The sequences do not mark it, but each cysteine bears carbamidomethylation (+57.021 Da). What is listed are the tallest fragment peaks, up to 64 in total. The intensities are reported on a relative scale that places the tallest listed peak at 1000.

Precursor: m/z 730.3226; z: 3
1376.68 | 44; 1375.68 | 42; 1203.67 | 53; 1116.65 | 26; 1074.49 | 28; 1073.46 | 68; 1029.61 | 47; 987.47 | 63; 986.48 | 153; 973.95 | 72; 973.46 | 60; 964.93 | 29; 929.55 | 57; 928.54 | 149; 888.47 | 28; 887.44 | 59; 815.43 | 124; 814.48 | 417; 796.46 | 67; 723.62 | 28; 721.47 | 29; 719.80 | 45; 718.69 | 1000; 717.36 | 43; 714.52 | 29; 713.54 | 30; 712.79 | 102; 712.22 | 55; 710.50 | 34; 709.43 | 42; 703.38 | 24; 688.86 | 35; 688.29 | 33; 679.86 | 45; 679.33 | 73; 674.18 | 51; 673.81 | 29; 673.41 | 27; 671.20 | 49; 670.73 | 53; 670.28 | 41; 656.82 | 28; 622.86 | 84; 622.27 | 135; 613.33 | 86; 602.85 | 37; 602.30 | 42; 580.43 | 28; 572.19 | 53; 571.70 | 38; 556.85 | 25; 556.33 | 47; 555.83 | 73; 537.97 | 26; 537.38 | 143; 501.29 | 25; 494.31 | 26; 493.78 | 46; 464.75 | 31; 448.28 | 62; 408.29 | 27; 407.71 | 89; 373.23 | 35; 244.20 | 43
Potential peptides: {"IM(ox)GFDFCVSSTNPSEQEPK": "confident"}
Mods: oxidation on M2
Backbone bonds with an ion: 11 of 18
Observed mass: 2187.946 Da
Residues whose order the peaks leave open: I1-D5, F6-C7, S14-E15, P18-K19
Peak assignments:
244.20 y2
373.23 y3
407.71 y7^2
501.29 y4
537.38 b9^2
580.43 b5
602.30 y11^2
613.33 y5-NH3
622.27 b11-H2O^2
709.43 b6-H2O
717.36 y6
814.48 y7
815.43 y7 M+1
887.44 b7
888.47 b7 M+1
928.54 y8
929.55 y8 M+1
973.46 b17^2
986.48 b8
987.47 b8 M+1
1029.61 y9
1073.46 b9
1074.49 b9 M+1
1116.65 y10
1203.67 y11
1375.68 b12
1376.68 b12 M+1

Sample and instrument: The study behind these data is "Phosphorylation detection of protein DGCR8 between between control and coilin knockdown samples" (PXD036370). Source organism: Homo sapiens. The sample: material: DGCR8 protein gel band; genotype: control; extract: in-gel tryptic digest. Digested with trypsin. Instrument used: Orbitrap Fusion. Fragmentation used: CID. Expect fragment mass errors of up to 0.5 m/z.